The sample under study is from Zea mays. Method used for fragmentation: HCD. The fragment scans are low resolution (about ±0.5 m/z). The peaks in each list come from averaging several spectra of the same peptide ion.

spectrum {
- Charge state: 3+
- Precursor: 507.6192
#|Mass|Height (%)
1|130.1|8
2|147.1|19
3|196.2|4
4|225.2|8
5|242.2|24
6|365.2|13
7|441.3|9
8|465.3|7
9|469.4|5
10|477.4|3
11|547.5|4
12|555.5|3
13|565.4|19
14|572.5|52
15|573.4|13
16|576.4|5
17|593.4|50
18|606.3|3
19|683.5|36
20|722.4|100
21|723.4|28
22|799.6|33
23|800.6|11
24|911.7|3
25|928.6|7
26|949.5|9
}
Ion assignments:
130.1	y1-NH3
147.1	y1
365.2	b3
441.3	y4-H2O
555.5	y5-NH3
565.4	a5
572.5	y5
573.4	y5 13C
576.4	b5-NH3
593.4	b5
683.5	y12-H2O++ or y6-NH3
722.4	b6
723.4	b6 13C
799.6	y7
800.6	y7 13C
911.7	y8-NH3
928.6	y8
949.5	b8
Rank 1: HVQDLEVQLQLAK (very likely)
PTMs: none | Cleavages seen: 5 of 12 | Stretches of unproven order: H1-Q3, D4-L5, V7-Q8, L9-A12